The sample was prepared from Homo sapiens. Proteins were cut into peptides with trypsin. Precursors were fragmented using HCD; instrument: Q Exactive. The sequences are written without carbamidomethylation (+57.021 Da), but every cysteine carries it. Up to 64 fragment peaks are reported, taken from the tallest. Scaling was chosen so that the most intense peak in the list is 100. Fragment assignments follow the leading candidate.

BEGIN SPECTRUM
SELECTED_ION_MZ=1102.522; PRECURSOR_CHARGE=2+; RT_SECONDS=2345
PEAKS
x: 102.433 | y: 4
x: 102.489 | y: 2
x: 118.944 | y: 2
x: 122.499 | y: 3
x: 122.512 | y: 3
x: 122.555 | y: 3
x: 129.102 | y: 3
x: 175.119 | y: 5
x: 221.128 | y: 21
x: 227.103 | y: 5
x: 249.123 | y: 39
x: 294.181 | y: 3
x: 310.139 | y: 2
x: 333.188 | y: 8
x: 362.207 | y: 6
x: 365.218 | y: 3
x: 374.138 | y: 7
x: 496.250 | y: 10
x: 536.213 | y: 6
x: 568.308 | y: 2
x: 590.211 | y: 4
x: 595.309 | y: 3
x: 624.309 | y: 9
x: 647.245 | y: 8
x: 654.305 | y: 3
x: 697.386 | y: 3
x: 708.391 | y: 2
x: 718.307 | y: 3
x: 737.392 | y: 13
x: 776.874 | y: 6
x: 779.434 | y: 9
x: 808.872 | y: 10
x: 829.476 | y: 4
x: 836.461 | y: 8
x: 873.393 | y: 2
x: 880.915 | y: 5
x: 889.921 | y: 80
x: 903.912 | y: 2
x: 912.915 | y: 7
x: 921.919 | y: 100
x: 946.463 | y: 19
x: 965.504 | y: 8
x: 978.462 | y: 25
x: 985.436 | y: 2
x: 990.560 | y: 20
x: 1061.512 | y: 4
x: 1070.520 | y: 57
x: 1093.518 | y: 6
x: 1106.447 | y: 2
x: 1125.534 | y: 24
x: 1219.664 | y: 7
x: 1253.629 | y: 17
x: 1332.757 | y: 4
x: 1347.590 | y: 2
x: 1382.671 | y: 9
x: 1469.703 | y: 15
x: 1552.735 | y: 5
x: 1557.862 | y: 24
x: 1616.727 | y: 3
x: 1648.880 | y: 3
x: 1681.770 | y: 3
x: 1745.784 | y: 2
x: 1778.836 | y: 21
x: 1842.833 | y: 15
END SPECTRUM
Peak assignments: {"175.119": "y_1 +R", "333.188": "y_3 +SA", "496.250": "y_4 +Y", "624.309": "y_5 +Q", "737.392": "y_6 +L", "836.461": "y_7 +V", "965.504": "y_8 +E", "1125.534": "y_9 +C", "1253.629": "y_10 +K", "1382.671": "y_11 +E", "1469.703": "y_12 +S", "1616.727": "y_13 +M(+15.99)", "808.872": "y_13²⁺", "1745.784": "y_14 +E", "873.393": "y_14²⁺", "1842.833": "y_15 +P", "921.919": "y_15²⁺", "978.462": "y_16²⁺ +L", "249.123": "b_2 +TF", "362.207": "b_3 +L", "1552.735": "y_13-CH4SO", "776.874": "y_13-CH4SO²⁺", "1778.836": "y_15-CH4SO", "889.921": "y_15-CH4SO²⁺", "912.915": "y_15-H2O²⁺", "946.463": "y_16-CH4SO²⁺", "221.128": "a_2", "1070.520": "parent-CH4SO²⁺", "1093.518": "parent-H2O²⁺", "227.103": "int(PE)", "374.138": "int(PEM(+15.99))", "590.211": "int(PEM(+15.99)SE)", "718.307": "int(PEM(+15.99)SEK)"}
Proposed peptides:
1. TFLPEM(+15.99)SEKCEVLQYSAR (firm)
Modified residues: oxidation on M6
Calculated monoisotopic mass: 2203.0289 Da
Explained intensity: 79%
Bonds covered: 15 of 17
Organism: Homo sapiens
Probably mixed in: MADSGGQPQLTQPGKLTEAFK, 2+, precursor 1102.56. Ions: y_2 294.181, y_3 365.218, y_5 595.309, b_7 647.245, y_6 708.391, b_10 985.436, y_9 990.560, y_11 1219.664, y_12 1332.757, y_14 1557.862